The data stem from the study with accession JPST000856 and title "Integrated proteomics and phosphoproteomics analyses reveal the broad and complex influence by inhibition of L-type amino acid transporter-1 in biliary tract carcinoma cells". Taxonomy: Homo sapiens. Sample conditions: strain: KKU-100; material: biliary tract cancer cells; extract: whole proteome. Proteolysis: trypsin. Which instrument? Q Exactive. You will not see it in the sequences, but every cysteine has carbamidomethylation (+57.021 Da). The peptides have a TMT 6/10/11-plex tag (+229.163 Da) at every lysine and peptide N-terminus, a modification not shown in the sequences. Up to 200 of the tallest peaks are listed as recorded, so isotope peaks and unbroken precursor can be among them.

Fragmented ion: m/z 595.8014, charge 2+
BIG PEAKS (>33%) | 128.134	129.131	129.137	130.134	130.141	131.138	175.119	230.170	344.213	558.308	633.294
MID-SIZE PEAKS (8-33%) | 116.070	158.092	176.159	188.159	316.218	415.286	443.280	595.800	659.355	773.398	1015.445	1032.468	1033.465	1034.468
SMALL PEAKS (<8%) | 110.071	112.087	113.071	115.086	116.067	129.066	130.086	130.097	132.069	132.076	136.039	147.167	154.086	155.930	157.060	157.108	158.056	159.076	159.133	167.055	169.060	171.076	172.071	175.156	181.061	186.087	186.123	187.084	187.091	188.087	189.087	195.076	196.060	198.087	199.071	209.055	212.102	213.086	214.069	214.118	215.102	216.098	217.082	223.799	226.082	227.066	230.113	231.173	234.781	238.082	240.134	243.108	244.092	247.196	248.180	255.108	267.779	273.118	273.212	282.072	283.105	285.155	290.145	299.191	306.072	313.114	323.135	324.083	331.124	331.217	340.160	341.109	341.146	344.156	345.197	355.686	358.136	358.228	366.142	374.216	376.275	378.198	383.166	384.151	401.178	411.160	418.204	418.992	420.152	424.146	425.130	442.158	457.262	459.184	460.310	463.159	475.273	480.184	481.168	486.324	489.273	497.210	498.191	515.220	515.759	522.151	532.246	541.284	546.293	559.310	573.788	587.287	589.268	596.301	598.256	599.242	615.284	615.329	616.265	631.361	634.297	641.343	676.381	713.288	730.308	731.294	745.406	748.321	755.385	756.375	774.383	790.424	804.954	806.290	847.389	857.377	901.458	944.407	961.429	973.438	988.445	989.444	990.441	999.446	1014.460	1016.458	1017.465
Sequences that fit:
  NVDTNQDR: 99%
Matched intensity: 75%
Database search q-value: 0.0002
From protein: Nucleobindin-1 (NUCB1, Q02818)
Taxon: Homo sapiens
Observed mass: 1189.588 Da
Residues the ladder does not order: none
Explained peaks:
112.09,imm. R-NH3
128.13,tag reporter
129.13,tag reporter
129.14,tag reporter
130.13,tag reporter
130.14,tag reporter
131.14,tag reporter
157.11,y1-H2O
158.09,y1-NH3
175.12,y1
189.09,int(DT-CO)
198.09,int(TN-H2O)
199.07,int(DT-H2O)
215.10,int(VD)
216.10,int(TN)
217.08,int(DT)
230.17,intact tag
231.17,intact tag iso1
243.11,int(NQ)
244.09,int(QD)
273.12,y2-NH3
290.15,y2
313.11,int(DTN-H2O)
316.22,a1
331.12,int(DTN)
344.16,int(TNQ)
344.21,b1
358.14,int(NQD)
401.18,y3-NH3
415.29,a2
418.20,y3
443.28,b2
459.18,int(DTNQ)
515.22,y4-NH3
532.25,y4
541.28,b3-NH3
558.31,b3
559.31,b3 iso1
587.29,precursor-NH3++
595.80,precursor++
596.30,precursor++ iso1
615.28,y5-H2O
616.27,y5-NH3
631.36,a4
633.29,y5
634.30,y5 iso1
641.34,b4-H2O
659.36,b4
730.31,y6-H2O
731.29,y6-NH3
745.41,a5
748.32,y6
755.39,b5-H2O
756.38,b5-NH3
773.40,b5
847.39,y7
901.46,b6